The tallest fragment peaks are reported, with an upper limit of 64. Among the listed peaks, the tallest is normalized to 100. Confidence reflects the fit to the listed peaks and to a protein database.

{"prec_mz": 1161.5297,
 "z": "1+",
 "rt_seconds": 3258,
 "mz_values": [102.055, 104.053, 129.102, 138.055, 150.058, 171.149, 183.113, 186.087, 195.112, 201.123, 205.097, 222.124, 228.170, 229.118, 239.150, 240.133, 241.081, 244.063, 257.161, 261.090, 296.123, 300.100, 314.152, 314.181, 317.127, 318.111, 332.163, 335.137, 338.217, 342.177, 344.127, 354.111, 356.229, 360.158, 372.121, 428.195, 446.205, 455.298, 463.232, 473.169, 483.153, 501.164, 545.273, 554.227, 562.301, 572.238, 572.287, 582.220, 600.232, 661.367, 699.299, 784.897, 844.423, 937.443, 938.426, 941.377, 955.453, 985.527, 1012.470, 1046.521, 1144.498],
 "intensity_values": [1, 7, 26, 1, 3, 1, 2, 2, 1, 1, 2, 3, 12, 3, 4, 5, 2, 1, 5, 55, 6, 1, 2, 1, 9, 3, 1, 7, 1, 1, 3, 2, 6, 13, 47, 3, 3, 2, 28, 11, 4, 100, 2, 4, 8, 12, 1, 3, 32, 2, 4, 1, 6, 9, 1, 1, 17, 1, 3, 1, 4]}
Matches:
1) (pyro)-QEMEVVKQGM (prob. 0.99)
Modified residues: cyclisation to pyroglutamate on the N-terminus
Formula: C48H80N12O17S2
Theoretical neutral mass: 1160.5206 Da
Error: +1.6 ppm
Bond coverage: 8 of 9
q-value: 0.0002
From protein: Cell division cycle 5-like protein (CDC5L, Q99459)
Position in protein: 638-647
Species: Homo sapiens
Observed mass: 1160.522 Da
Identified fragments:
mz,ion
501.164,b_4
261.090,internal EM
372.121,b_3
600.232,b_5
463.232,y_4
955.453,b_8
360.158,internal MEV
572.238,a_5
228.170,internal VK
473.169,a_4
937.443,b_8-18
317.127,y_3-18
562.301,y_5
335.137,y_3
104.053,imm. M
356.229,internal VKQ
257.161,internal KQ
699.299,b_6
1144.498,precursor-17
229.118,internal EV
344.127,a_3
582.220,b_5-18
150.058,y_1
1012.470,b_9
661.367,y_6
545.273,y_5-17
186.087,internal QG
241.081,b_2
455.298,internal VVKQ
314.181,internal KQG
102.055,imm. E
201.123,internal EV-28
938.426,b_8-17

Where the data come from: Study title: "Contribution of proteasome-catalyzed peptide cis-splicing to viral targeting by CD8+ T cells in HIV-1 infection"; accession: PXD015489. Taxonomy: Homo sapiens. Conditions of this sample: strain: C8166; material: T cell line cells; treatment: uninfected; extract: HLA class I-bound peptides (W6/32 immunoprecipitation). Measurement was carried out with no protease digestion. Mass spectrometer: Orbitrap Fusion Lumos.